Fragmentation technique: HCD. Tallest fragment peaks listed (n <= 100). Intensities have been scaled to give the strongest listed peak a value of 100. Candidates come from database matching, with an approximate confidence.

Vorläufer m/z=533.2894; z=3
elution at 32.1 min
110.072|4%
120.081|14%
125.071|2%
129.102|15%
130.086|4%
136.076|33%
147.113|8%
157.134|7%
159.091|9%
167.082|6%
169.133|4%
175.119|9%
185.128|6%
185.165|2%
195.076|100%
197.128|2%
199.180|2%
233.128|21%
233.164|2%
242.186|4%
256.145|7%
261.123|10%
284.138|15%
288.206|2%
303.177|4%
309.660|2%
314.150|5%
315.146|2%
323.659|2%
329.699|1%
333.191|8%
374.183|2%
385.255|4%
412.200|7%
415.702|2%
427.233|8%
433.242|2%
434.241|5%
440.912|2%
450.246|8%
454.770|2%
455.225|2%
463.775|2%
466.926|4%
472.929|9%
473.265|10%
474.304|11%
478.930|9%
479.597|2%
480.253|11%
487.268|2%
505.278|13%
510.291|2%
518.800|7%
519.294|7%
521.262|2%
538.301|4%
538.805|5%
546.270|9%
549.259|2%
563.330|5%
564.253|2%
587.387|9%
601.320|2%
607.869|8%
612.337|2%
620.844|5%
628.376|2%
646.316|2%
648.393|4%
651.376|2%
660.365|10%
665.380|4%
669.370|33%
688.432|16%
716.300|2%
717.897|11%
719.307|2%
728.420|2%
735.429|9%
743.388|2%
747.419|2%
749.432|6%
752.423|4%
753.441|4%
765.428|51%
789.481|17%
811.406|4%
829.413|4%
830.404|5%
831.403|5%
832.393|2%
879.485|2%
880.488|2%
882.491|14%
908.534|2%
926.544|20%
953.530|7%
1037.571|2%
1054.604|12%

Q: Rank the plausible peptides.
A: YPPWQHTTLSVLR [99%]

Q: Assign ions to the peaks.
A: 110.072 = imm(H) | 136.076 = imm(Y) | 159.091 = imm(W) | 175.119 = y_1 | 233.128 = a_2 | 261.123 = b_2 | 288.206 = y_2 | 412.200 = PWQ internal | 454.770 = y_8-H2O++ | 463.775 = y_8++ | 474.304 = y_4 | 518.800 = y_9-H2O++ | 519.294 = y_9-NH3++ | 549.259 = PWQH internal | 587.387 = y_5 | 612.337 = y_10-NH3++ | 620.844 = y_10++ | 660.365 = y_11-H2O++ | 669.370 = y_11++ | 688.432 = y_6 | 717.897 = y_12++ | 789.481 = y_7 | 908.534 = y_8-H2O | 926.544 = y_8 | 1037.571 = y_9-NH3 | 1054.604 = y_9

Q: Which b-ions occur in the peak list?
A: b2.